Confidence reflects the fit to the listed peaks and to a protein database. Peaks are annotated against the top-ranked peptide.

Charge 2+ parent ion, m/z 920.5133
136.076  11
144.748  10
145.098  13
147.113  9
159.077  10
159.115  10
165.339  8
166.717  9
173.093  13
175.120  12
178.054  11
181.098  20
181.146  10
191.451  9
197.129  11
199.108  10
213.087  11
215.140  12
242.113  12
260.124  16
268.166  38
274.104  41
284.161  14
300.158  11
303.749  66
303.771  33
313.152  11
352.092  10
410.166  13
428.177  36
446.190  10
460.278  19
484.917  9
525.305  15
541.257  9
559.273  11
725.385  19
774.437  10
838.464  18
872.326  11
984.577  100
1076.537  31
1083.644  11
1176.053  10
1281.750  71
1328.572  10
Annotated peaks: 147.113 [y1 +K]; 460.278 [y4 +EAI]; 774.437 [y8]; 984.577 [y10 +PL]; 1083.644 [y11 +V]; 1281.750 [y13 +PT]; 173.093 [b2 +TA]; 260.124 [b3 +S]; 446.190 [b5 +AD]; 559.273 [b6 +L]; 242.113 [b3-H2O]; 313.152 [b4-H2O]; 428.177 [b5-H2O]; 541.257 [b6-H2O]; 145.098 [a2]; 159.077 [int AS]; 181.098 [int PT-H2O]; 197.129 [int VP]; 199.108 [int PT]; 268.166 [int PLG]; 274.104 [int SAD]; 300.158 [int ADL]; 525.305 [int PLGSAV]
Interpretation: TASADLPTVPLGSAVEAIK
Assignment confidence: very strong
Modified residues: none | Precursor mass error: +7.1 ppm

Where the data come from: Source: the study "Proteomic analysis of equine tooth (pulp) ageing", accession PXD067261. Taxonomy: Equus caballus. Sample conditions: material: dental pulp of cheek tooth; extract: guanidine hydrochloride extract. Proteins were proteolysed with trypsin. The measurements were made on Q Exactive HF.